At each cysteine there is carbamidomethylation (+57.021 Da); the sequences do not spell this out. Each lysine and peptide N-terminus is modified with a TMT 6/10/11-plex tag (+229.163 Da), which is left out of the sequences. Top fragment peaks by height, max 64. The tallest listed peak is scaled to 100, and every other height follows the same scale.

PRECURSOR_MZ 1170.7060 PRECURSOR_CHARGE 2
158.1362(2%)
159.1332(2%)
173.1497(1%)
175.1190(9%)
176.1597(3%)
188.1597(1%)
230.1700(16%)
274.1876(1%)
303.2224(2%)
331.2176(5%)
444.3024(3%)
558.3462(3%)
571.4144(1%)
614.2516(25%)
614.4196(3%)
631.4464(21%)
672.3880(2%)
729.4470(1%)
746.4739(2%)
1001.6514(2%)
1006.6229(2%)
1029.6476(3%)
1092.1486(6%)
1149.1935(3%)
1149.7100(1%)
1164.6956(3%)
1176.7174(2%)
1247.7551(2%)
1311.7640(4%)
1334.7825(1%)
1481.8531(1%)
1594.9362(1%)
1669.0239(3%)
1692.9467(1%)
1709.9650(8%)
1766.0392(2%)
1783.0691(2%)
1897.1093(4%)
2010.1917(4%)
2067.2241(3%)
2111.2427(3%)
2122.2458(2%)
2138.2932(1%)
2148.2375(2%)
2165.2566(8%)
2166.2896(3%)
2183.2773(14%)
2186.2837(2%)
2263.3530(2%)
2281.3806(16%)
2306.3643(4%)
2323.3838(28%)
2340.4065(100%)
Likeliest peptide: TLNNKFASFIDKVR
Confidence in the match: 99%
Modified residues: only the fixed ones
Elemental formula: C99[13C]12H181N24[15N]3O27
Calculated monoisotopic mass: 2339.3934 Da
Mass error: +1.7 ppm
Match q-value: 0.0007
Measured neutral mass: 2339.397 Da
Fragment ions: y1 = 175.1190; tag ion = 230.1700; y2 = 274.1876; a1 = 303.2224; b1 = 331.2176; b2 = 444.3024; b3 = 558.3462; y3-NH3 = 614.4196; y3 = 631.4464; b4 = 672.3880; y4-NH3 = 729.4470; y4 = 746.4739; a5 = 1001.6514; y6 = 1006.6229; b5 = 1029.6476; y8 = 1164.6956; b6 = 1176.7174; b7 = 1247.7551; y9 = 1311.7640; b8 = 1334.7825; b9 = 1481.8531; b10 = 1594.9362; y10 = 1669.0239; b11-NH3 = 1692.9467; b11 = 1709.9650; y11-NH3 = 1766.0392; y11 = 1783.0691; y12 = 1897.1093; y13 = 2010.1917; b12 = 2067.2241; a13 = 2138.2932; b13 = 2166.2896; precursor = 2340.4065

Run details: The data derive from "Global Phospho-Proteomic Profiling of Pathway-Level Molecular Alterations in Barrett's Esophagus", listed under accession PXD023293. Organism: Homo sapiens. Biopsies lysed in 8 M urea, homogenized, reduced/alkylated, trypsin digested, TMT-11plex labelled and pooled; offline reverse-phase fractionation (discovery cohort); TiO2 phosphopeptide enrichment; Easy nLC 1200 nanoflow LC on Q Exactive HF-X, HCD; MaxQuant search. The sample: material: esophageal biopsy; multiplexed: Barrett's esophagus, paired adjacent normal and non-Barrett's control biopsies. The digest was prepared with trypsin. Source instrument: Q Exactive HF-X. Fragments with a clear isotope pattern were recalculated as singly charged ions.